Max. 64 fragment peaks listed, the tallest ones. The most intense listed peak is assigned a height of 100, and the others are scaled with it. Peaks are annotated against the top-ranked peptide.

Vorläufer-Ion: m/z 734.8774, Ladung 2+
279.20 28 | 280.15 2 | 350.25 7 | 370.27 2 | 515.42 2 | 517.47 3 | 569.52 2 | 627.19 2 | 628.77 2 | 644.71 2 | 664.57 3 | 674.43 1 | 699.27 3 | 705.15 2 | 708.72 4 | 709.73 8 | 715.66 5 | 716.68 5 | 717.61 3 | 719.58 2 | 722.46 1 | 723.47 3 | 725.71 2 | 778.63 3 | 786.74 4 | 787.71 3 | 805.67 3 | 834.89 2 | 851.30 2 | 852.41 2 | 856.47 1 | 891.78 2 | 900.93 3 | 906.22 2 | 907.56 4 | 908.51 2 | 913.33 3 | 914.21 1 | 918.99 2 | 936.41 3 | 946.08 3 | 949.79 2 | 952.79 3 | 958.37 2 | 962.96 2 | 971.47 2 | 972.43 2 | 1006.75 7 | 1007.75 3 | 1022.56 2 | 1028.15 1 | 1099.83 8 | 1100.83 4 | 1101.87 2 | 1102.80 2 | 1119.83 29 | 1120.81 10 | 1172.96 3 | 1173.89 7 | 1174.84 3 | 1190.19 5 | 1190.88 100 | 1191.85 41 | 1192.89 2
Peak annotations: 279.20 = y2; 350.25 = y3; 805.67 = y7; 952.79 = y8; 1099.83 = y9; 370.27 = b5; 517.47 = b6; 664.57 = b7; 778.63 = b8; 907.56 = b9; 1006.75 = b10; 1119.83 = b11; 1190.88 = b12; 1102.80 = b11-NH3; 1172.96 = b12-H2O; 1173.89 = b12-NH3; 908.51 = b9 iso1; 1007.75 = b10 iso1; 1100.83 = y9 iso1; 1120.81 = b11 iso1; 1174.84 = b12-NH3 iso1; 1191.85 = b12 iso1
Leading candidate: GAAGLFFNEVLAPY [firm, 99%]
Modifications: none
Elemental formula: C71H101N15O19
Monoisotopic mass: 1467.7398 Da
Precursor error: +0.3 ppm
Precursor neutral mass: 1467.740 Da
Order taken from the database: G1-L5, P13-Y14

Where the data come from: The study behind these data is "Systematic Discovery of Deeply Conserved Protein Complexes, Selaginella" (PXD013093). The sample was sourced from Selaginella moellendorffii. Native extract in Tris/NaCl/NP40 buffer; SEC or triple-column ion exchange (PolyWax, PolyWax, PolyCAT) HPLC fractionation; SP3 or ultrafiltration buffer exchange, reduction/alkylation, trypsin digest, C18 desalting; 75 min data-dependent LC-MS/MS on Orbitrap Fusion/Lumos. The sample: run type: fraction series; material: green tissue; extract: native protein extract, size exclusion chromatography; fraction: SEC fraction 26. The digestion used trypsin. Source instrument: Orbitrap Fusion Lumos. Fragment tolerance: 0.5 m/z.